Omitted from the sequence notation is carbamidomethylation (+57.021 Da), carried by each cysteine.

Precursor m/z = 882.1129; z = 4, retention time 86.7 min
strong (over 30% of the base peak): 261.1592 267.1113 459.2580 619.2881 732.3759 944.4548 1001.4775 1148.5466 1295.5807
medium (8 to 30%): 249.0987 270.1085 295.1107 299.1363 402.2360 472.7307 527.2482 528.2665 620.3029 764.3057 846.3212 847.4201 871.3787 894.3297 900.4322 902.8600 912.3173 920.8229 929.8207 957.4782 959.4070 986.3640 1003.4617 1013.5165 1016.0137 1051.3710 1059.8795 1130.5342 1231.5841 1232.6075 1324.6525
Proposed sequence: LFPNSLDQTDMHGDSEYNIM[+15.9949]FGPDICGPGTK and an iron(III) ion in place of three protons (+52.911 Da), position not fixed by the fragments, probability 35%; or anything else, probability 65%
Observed mass: 3524.422 Da
Annotated peaks: 261.1592 = b2, 270.1085 = internal GPD, 295.1107 = internal M[+15.9949]F, 299.1363 = internal PNS, 402.2360 = y4, 459.2580 = y5, 472.7307 = y9(2+), 527.2482 = internal PNSLD, 619.2881 = y6, 732.3759 = y7, 912.3173 = b16-NH3(2+), 944.4548 = y9, 1001.4775 = y10, 1130.5342 = y11-H2O, 1148.5466 = y11, 1231.5841 = y12-CH4SO, 1295.5807 = y12

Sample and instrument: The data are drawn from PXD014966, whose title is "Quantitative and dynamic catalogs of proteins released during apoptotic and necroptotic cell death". This one is from Homo sapiens. Conditions of this sample: treatment: vehicle (DMSO); time: 7 h; method: label-free. Enzymatic digestion was performed using trypsin. Precursors were fragmented using HCD.